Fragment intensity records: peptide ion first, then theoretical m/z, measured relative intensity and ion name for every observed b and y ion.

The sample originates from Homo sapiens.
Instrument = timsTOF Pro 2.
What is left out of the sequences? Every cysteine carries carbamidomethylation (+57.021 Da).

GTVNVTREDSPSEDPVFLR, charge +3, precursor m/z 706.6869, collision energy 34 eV
316.200 564 y5 2+
372.188 323 b4
435.271 276 y3
471.256 364 b5
530.257 359 b10 2+
530.277 588 y9 2+
534.340 276 y4
573.793 864 y10 2+
631.393 576 y5
744.334 317 b14 2+
746.420 435 y6
773.878 364 y13 2+
824.402 799 y14 2+
873.936 323 y15 2+
875.462 347 y7
930.958 552 y16 2+
962.494 617 y8
972.471 241 b18 2+
972.474 176 b9
980.492 217 y17 2+
1059.506 999 b10
1059.547 429 y9
1146.579 59 y10
1243.591 253 b12
1487.661 306 b14

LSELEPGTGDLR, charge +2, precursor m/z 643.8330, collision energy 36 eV
201.123 568 b2
330.166 790 b3
443.250 307 b4
561.299 235 y5
572.293 699 b5
618.321 450 y6
715.373 999 y7
844.416 424 y8
957.500 274 y9
1086.543 509 y10
1173.575 59 y11

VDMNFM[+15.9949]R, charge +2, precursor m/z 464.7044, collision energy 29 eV
215.103 250 b2
322.154 483 y2
469.223 572 y3
583.266 774 y4
714.306 612 y5
829.333 999 y6

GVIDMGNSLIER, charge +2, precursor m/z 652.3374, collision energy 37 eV
270.181 519 b3
304.162 287 y2
385.208 188 b4
417.246 55 y3
516.249 265 b5
530.330 326 y4
617.362 486 y5
731.405 210 y6
774.345 326 b8
788.426 999 y7
887.429 132 b9
919.467 541 y8
1034.494 601 y9
1147.578 386 y10

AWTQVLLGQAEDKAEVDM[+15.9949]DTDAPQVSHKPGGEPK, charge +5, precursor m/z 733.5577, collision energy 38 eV
487.230 431 b4
487.251 343 y5
582.312 467 y11 2+
584.304 349 y6
586.298 242 b5
630.838 999 y12 2+
666.357 325 y13 2+
699.382 485 b6
712.399 508 y7
723.870 455 y14 2+
774.394 609 y15 2+
812.466 313 b7
831.908 390 y16 2+
849.458 473 y8
869.488 290 b8
870.452 307 b16 2+
936.490 378 y9
1012.473 396 y19 2+
1035.558 242 y10
1112.513 360 y21 2+
1197.626 331 b11
1260.670 266 y12
1312.653 372 b12

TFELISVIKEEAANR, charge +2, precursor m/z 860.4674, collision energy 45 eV
360.199 300 y3
378.166 252 b3
431.236 617 y4
491.250 304 b4
560.279 352 y5
604.334 48 b5
689.321 478 y6
691.366 200 b6
817.416 365 y7
903.519 235 b8
930.500 999 y8
1029.569 278 y9
1031.614 126 b9
1116.601 256 y10
1160.656 156 b10
1229.685 200 y11
1342.769 321 y12
1471.812 287 y13
1545.816 230 b14

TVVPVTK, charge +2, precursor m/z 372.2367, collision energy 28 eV
201.123 366 b2
248.160 999 y2
300.192 390 b3
347.229 244 y3
397.245 664 b4
444.282 804 y4
543.350 792 y5
642.419 378 y6

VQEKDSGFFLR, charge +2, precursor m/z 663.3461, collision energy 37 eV
288.203 879 y2
357.177 759 b3
435.271 749 y3
600.299 583 b5
639.361 684 y5
687.331 694 b6
726.393 999 y6
841.420 453 y7
891.421 601 b8
969.515 333 y8
1098.558 564 y9
1226.616 500 y10

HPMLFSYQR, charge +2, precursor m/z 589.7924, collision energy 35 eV
235.119 999 b2
553.273 529 y4
626.312 265 b5
700.341 914 y5
813.425 649 y6
944.466 666 y7
1041.519 555 y8